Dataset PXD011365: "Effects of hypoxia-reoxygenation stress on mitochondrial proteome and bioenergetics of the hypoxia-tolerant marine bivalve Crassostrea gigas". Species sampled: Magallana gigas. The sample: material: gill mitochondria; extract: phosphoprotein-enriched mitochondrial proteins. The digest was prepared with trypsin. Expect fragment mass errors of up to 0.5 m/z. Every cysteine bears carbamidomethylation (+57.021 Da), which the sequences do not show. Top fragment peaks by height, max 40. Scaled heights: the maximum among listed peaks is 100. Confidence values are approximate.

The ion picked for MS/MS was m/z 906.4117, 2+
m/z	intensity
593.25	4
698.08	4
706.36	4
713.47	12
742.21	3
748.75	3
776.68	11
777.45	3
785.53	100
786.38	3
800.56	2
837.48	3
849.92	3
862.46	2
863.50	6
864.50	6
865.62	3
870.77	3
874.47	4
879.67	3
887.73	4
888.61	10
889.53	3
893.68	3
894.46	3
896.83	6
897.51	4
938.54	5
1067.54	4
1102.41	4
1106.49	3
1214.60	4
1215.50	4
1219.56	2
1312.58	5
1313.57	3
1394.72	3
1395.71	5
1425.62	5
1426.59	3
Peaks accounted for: y5 (593.25) | y6 +L (706.36) | y7 +M (837.48) | y8 +T (938.54) | y9 +E (1067.54) | y10 +F (1214.60) | y13++ +PEE (785.53) | y14++ +E (849.92) | b7 (874.47) | b9 +TM (1106.49) | b10 +L (1219.56) | y13-H2O++ (776.68) | precursor-H2O++ (897.51) | y10 13C (1215.50)
First choice: IEPEEFETMLNSNMK (confident)
Precursor error: -1.6 ppm
Intensity explained: 59%
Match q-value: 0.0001
Neutral mass: 1810.809 Da
Order taken from the database: P3-E5, N11-K15